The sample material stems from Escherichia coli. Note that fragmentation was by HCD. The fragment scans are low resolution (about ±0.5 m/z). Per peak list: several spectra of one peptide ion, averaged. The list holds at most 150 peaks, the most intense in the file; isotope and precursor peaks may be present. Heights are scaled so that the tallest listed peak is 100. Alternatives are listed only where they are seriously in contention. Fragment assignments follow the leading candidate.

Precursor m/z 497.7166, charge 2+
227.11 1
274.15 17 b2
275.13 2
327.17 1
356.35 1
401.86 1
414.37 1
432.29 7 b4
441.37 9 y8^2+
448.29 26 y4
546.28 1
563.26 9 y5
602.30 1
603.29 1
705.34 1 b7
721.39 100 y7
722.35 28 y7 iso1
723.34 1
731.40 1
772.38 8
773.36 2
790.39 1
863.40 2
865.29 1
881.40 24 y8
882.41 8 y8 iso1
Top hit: LC(cam)TGDASDR
Confidence: very high, 99%
Close rivals: none
Modifications: carbamidomethylation on C2
Chemical formula: C37H63N13O17S
Share of listed intensity explained: 91%